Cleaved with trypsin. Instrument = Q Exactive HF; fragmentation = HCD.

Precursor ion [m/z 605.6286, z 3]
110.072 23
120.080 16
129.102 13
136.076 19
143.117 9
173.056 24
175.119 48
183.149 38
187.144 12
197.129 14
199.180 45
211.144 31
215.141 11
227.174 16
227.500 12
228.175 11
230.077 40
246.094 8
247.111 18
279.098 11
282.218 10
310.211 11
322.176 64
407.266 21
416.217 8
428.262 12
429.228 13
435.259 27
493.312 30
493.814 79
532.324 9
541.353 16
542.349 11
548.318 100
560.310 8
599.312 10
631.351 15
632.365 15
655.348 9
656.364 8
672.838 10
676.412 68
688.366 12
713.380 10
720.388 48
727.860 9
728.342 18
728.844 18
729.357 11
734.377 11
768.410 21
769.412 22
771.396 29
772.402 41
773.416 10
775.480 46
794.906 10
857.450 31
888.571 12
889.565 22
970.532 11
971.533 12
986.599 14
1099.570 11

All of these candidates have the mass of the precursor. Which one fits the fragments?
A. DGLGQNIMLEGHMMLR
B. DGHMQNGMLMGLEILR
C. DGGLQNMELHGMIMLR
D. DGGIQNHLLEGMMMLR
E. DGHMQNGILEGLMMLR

The answer is C. Ion matches (b and y): 3 for A, 2 for B, 10 for C, 4 for D and 3 for E.

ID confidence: 0.99
Assignments: 175.119 y1+; 532.324 y4+; 720.388 y6+; 857.450 y7+; 429.228 y7++; 970.532 y8+; 1099.570 y9+; 672.838 y11++; 173.056 b2+; 230.077 b3+; 727.860 y12-H2O++; 728.342 y12-NH3++; 110.072 imm(H); 728.844 y12-NH3++ isotope; 971.533 y8+ isotope